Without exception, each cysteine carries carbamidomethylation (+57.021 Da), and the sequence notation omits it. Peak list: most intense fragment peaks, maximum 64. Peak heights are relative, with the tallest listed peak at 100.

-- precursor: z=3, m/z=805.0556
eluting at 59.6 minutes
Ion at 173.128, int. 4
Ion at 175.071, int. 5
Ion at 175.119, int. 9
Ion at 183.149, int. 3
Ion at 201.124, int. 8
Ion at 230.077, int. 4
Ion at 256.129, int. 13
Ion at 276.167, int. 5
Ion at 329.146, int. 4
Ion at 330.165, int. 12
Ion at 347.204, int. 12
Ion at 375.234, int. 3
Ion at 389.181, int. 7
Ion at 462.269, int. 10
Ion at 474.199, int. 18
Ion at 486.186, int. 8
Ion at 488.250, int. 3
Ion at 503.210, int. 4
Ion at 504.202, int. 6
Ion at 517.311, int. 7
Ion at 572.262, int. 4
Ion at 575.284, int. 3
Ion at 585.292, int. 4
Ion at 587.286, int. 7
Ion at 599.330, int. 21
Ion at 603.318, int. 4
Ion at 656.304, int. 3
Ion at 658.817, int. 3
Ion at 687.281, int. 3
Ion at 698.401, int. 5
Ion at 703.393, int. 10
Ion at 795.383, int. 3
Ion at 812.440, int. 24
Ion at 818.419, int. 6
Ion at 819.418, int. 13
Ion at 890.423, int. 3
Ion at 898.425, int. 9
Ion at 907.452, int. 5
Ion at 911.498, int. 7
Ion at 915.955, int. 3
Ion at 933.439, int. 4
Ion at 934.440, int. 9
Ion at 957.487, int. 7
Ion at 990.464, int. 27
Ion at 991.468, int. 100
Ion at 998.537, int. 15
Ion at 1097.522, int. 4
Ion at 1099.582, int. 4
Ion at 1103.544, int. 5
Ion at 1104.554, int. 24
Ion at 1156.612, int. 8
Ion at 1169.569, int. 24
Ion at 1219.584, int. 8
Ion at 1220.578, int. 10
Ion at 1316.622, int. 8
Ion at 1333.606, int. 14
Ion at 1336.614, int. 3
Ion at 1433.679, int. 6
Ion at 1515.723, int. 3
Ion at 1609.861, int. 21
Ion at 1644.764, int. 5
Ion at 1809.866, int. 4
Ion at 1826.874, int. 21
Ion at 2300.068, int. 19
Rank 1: LPGFGDS[-18.0106]IEAQCGTSVNVHSSLR, probability 65%; LPGFGD[-18.0106]SIEAQCGTSVNVHSSLR, probability 10%; LPGFGDSIE[-18.0106]AQCGTSVNVHSSLR, probability 10%
Protein: Ovalbumin (SERPINB14, P01012)
Location: 63-85
Observed mass: 2412.145 Da
Peak labels for the leading candidate: internal-SL-CO = 173.13 | internal-SS = 175.07 | y1 = 175.12 | a2 = 183.15 | internal-SL = 201.12 | internal-EAQ = 329.15 | y3 = 375.23 | y4 = 462.27 | internal-PGFGD = 474.20 | b6 = 587.29 | y5 = 599.33 | b7 = 656.30 | y12++ = 658.82 | y6 = 698.40 | y7 = 812.44 | b9 = 898.43 | y8 = 911.50 | y19-NH3++ = 991.47 | y9 = 998.54 | b11 = 1097.52 | y10 = 1099.58 | y11 = 1156.61 | y12 = 1316.62 | y14 = 1515.72 | y15 = 1644.76 | y17-NH3 = 1809.87 | y17 = 1826.87 | y22 = 2300.07

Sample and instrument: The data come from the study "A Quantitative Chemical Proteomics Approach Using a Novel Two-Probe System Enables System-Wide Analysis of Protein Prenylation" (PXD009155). The study covers Homo sapiens and Mus musculus. Proteins were proteolysed with trypsin. The instrument in this experiment was Q Exactive.